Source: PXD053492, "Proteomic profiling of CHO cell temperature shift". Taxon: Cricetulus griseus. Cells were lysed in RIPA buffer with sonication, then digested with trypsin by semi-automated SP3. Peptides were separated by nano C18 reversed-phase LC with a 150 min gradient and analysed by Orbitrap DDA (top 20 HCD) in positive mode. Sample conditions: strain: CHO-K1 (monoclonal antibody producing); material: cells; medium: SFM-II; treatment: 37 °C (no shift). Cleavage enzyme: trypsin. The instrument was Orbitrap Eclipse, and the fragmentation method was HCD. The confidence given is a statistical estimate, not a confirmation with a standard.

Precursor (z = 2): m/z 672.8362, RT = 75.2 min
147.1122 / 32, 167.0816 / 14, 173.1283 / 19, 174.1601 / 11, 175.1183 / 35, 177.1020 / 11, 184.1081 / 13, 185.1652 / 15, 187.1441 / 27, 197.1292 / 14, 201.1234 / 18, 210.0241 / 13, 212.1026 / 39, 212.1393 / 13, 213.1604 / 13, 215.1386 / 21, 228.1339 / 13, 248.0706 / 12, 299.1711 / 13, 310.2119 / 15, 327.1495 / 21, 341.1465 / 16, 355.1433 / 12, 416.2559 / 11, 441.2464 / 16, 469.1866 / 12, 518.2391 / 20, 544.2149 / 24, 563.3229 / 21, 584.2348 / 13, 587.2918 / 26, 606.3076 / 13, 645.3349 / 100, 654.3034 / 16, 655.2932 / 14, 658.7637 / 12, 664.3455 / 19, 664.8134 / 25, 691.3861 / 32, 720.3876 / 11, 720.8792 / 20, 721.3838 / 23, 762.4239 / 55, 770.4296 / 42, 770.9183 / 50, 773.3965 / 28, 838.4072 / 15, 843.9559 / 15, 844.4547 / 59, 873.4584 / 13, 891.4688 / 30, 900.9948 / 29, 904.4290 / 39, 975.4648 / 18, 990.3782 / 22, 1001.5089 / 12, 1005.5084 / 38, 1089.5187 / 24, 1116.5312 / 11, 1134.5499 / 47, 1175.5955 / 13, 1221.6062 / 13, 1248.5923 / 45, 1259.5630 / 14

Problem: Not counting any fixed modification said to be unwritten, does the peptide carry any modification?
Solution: No, none.

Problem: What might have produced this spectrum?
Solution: AALNAMQPPEFR
ID confidence: 0.99
Other possibilities: none

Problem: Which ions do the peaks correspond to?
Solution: 175.12 = y1, 441.25 = b5, 645.33 = y5, 773.40 = y6, 904.43 = y7, 975.46 = y8, 1089.52 = y9

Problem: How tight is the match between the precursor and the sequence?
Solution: The theoretical m/z is 672.8401, which gives an error of -5.8 ppm.

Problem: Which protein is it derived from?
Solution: VMA21 vacuolar H+-ATPase homolog (S. cerevisiae) (Vma21, G3I4B1), residues 7 to 18.

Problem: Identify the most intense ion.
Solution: That's y5 at m/z 645.3349, in other words the last 5 residues (PPEFR), charge 1+.